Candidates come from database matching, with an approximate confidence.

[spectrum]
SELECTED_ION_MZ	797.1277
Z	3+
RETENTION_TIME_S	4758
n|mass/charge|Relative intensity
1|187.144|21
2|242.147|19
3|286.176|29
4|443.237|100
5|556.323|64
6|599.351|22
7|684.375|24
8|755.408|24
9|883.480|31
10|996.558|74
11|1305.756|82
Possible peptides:
1. TLAALEPFIQPLVLQAQLPGNR, 90%
Monoisotopic mass: 2388.3529 Da; Error: +3.5 ppm; Matched intensity: 96%; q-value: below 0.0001; Protein match: 3-deoxy-D-manno-octulosonic acid transferase (kdtA, Q579N0); Residues: 415-436; Neutral mass: 2388.361 Da
Assignments: 443.24 -> y4, 556.32 -> y5, 684.38 -> y6, 755.41 -> y7, 883.48 -> y8, 996.56 -> y9, 1305.76 -> y12, 286.18 -> b3, 599.35 -> b6, 187.14 -> a2

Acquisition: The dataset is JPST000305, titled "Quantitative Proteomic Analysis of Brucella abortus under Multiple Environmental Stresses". Taxon: Brucella abortus. Experimental condition: strain: 104-M; material: cells. The digesting enzyme was trypsin. Run on Q Exactive.